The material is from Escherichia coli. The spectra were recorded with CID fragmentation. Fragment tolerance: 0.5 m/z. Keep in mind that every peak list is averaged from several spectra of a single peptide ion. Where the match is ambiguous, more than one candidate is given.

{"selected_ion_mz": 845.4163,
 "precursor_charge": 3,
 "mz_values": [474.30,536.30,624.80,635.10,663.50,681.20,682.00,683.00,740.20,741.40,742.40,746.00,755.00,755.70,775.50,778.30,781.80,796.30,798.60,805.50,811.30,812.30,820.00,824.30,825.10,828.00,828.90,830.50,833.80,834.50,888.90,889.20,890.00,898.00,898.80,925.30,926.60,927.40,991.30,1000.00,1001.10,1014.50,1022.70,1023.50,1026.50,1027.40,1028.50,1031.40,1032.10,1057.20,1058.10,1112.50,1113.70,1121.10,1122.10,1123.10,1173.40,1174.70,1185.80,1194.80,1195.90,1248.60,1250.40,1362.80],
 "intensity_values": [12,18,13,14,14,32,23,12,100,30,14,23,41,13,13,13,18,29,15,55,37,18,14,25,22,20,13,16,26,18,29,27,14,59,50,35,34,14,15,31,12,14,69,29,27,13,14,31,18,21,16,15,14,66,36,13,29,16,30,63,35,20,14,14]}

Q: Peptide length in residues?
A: Its length is 23 residues.

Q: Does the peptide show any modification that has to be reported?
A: Yes, the following: oxidation on M19.

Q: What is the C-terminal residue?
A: Lysine, i.e. K.

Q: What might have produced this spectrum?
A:
- SSSLVPHNDPTLLFTNAGM[Oxidation]NQFK - 99%

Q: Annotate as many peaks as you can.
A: y4+ at 536.30 | y6+ +GM[Oxidation] at 740.20 | y7+ +A at 811.30 | y8+ +N at 925.30 | y9+ +T at 1026.50 | y10+ +F at 1173.40 | y18++ at 1031.40 | b5+ at 474.30 | b12+ at 1248.60 | b12++ at 624.80 | b13++ +L at 681.20 | b14++ +F at 755.00 | b15++ +T at 805.50 | b17++ +NA at 898.00 | b18++ +G at 926.60 | b19++ +M[Oxidation] at 1000.00 | b20++ +N at 1057.20 | b21++ +Q at 1121.10 | b22++ +F at 1194.80 | b14-H2O++ at 746.00 | b15-H2O++ at 796.30 | b17-H2O++ at 888.90 | y7+ 13C at 812.30 | y9+ 13C at 1027.40

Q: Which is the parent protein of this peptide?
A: Alanine--tRNA ligase (alaS, P00957), residues 26 to 48.

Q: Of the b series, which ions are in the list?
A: b5, b12, b13, b14, b15, b17, b18, b19, b20, b21 and b22.

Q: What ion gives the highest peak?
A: At m/z 740.20 the ion is y6+, which denotes the last 6 residues (GMNQFK), charge 1+.

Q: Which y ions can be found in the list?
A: y4, y6, y7, y8, y9, y10 and y18.